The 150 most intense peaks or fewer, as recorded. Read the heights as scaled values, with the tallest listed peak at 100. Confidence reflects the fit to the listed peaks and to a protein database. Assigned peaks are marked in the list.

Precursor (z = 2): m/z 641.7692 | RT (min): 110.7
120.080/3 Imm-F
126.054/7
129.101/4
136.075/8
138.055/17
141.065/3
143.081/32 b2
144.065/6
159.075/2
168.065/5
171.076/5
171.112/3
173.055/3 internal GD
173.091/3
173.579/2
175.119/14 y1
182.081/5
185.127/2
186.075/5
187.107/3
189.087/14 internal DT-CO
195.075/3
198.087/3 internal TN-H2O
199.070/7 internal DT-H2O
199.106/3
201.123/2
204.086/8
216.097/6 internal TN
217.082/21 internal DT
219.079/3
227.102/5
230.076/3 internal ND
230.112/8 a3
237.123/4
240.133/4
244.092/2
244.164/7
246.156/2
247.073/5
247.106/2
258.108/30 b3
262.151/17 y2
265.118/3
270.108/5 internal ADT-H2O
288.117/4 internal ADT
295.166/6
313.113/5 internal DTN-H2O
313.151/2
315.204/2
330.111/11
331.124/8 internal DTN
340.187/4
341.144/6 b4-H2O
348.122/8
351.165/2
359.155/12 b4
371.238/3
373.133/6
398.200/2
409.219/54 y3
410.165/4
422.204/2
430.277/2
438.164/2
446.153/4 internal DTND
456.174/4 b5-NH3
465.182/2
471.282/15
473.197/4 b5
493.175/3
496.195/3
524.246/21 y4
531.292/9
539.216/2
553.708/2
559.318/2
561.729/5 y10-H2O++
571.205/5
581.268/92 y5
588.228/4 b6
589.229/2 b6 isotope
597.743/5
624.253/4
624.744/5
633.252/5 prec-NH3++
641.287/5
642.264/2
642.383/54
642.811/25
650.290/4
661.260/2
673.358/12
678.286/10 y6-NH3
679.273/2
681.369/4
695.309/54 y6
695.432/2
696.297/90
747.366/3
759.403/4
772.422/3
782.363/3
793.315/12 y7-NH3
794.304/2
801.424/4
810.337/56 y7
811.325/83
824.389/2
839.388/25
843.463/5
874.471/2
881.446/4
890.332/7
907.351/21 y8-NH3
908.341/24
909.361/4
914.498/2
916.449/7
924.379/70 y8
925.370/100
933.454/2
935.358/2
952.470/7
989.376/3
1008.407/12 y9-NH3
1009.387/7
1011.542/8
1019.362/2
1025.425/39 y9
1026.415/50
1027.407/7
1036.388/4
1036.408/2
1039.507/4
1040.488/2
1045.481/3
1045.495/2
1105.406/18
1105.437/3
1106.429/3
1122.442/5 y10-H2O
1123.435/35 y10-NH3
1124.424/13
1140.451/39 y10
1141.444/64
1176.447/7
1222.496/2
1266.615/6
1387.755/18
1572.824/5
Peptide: AADTNDNGDFSR
Probability correct: 99%
Modifications: none
Chemical formula: C50H75N17O23
Mass error: +1.3 ppm
Share of listed intensity explained: 44%
Bond coverage: 10 of 11
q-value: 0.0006
Neutral mass: 1281.524 Da
Specificity: one end was not made by the enzyme
Residues the ladder does not order: none

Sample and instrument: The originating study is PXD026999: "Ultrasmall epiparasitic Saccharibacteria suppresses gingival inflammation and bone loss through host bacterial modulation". The sample material stems from Schaalia odontolytica. Sample details: material: cell wall; medium: brain heart infusion (BHI) broth; time: 24 h growth; extract: mutanolysin-released cell wall proteins. Proteins were cut into peptides with trypsin. Spectra from Orbitrap Fusion.